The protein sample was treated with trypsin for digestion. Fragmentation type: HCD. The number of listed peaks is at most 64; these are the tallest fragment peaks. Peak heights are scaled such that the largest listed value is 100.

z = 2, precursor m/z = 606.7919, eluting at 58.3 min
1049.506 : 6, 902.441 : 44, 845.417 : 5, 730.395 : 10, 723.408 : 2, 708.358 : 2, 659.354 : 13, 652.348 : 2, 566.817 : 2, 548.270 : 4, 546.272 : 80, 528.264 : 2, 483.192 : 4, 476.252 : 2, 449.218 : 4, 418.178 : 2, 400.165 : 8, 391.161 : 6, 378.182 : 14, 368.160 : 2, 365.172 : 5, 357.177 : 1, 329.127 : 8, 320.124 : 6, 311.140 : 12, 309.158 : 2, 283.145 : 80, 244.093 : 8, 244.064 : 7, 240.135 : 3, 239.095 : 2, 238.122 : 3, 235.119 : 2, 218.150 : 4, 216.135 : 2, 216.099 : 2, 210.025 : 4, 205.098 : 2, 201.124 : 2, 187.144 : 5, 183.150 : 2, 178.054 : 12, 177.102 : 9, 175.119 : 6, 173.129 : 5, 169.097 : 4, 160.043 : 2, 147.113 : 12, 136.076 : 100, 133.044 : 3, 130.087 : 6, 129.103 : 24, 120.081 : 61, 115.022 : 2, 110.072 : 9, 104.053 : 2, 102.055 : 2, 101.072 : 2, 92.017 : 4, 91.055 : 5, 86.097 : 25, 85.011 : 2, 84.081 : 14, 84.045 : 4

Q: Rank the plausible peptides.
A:
  YFGDALPAC[Carbamidomethyl]AK (confidence 99%)

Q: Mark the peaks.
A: 84.08 Imm-K-17 | 86.10 Imm-L/I | 120.08 Imm-F | 129.10 y1-18 | 130.09 y1-17 | 133.04 Imm-C(cam) | 136.08 Imm-Y | 147.11 y1 | 169.10 internal PA | 177.10 internal FG-28 | 201.12 y2-17 | 205.10 internal FG | 218.15 y2 | 244.09 internal GDA | 283.15 a2 | 311.14 b2 | 320.12 internal FGD | 329.13 internal PAC[Carbamidomethyl] | 357.18 internal GDAL | 368.16 b3 | 378.18 y3 | 391.16 internal FGDA | 400.17 internal PAC[Carbamidomethyl]A | 449.22 y4 | 483.19 b4 | 546.27 y5 | 659.35 y6 | 730.40 y7 | 845.42 y8 | 902.44 y9 | 1049.51 y10

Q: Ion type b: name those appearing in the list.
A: b2, b3 and b4.

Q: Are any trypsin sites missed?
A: It has none.

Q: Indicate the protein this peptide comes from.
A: ATP-dependent DNA helicase Q5 (RECQL5, O94762), residues 419 to 429.

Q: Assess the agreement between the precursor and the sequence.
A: The m/z calculates to 606.7895, so the error is +3.9 ppm.